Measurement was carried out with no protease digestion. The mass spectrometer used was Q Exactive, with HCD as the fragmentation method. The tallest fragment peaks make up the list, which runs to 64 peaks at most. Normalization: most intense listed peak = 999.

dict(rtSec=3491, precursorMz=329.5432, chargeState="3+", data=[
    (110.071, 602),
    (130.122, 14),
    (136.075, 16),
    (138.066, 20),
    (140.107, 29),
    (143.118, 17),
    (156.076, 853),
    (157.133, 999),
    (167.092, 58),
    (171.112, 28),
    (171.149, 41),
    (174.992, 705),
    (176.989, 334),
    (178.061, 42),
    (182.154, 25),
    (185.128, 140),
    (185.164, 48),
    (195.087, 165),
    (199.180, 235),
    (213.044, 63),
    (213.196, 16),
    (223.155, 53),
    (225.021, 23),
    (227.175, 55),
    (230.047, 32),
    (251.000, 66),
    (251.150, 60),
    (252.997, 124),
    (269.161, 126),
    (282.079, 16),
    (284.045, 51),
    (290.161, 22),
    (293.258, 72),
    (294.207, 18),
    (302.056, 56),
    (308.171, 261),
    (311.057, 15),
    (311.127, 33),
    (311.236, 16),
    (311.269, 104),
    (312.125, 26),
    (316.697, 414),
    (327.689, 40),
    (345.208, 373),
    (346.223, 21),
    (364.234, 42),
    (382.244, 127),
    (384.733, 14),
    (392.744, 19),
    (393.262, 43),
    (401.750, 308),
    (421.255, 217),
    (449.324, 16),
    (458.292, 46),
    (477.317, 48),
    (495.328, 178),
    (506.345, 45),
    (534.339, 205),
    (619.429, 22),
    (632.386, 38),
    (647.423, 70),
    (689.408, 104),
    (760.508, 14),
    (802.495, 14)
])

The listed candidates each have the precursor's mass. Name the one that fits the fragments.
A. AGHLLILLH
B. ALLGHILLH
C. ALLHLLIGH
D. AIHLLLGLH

B fits best.

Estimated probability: 0.99
Annotation: y(1) 156.076, y(2) 269.161, y(3) 382.244, y(4) 495.328, y(5) 632.386, y(5)^2 316.697, y(6) 689.408, y(6)^2 345.208, y(7) 802.495, y(7)^2 401.750, y(8)^2 458.292, b(2) 185.128, y(1)-H2O 138.066, y(2)-H2O 251.150, y(3)-H2O 364.234, y(4)-H2O 477.317, a(2) 157.133, internal LG-CO 143.118, internal GH-CO 167.092, internal LG 171.112, internal GH 195.087, internal LL-CO 199.180, internal LL 227.175, internal LGH 308.171, internal LLGH 421.255, H immonium 110.071